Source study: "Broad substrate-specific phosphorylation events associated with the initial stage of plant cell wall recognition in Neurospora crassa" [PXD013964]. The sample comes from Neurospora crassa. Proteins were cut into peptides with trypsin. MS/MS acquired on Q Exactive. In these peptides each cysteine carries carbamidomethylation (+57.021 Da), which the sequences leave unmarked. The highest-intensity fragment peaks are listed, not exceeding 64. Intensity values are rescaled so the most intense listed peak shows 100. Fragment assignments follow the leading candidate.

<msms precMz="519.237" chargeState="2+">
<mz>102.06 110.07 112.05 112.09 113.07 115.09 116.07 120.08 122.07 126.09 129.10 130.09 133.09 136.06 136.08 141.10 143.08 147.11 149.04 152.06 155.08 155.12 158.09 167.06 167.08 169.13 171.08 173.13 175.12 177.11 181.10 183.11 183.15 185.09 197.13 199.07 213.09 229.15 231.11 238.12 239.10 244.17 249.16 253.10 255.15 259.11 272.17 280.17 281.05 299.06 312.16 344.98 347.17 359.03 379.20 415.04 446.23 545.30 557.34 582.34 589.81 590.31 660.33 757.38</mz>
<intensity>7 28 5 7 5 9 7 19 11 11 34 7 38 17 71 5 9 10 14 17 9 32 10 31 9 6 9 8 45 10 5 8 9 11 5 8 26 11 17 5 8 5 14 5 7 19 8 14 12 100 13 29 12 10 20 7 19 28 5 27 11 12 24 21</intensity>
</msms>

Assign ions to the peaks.
112.09 imm(R-NH3) | 158.09 y(1)-NH3 | 175.12 y(1) | 183.11 b(2)-H3PO4 | 253.10 a(2) | 280.17 b(3)-H3PO4 | 347.17 y(3) | 379.20 y(7)++ | 446.23 y(4) | 545.30 y(5) | 660.33 y(6) | 757.38 y(7)

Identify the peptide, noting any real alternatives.
- S(+79.97)LPDVVGDR	secure, 99%

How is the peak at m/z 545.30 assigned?
The ion y(5) gives the peak at m/z 545.30; it corresponds to the last 5 residues (VVGDR), charge 1+.

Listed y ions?
y1, y3, y4, y5, y6 and y7.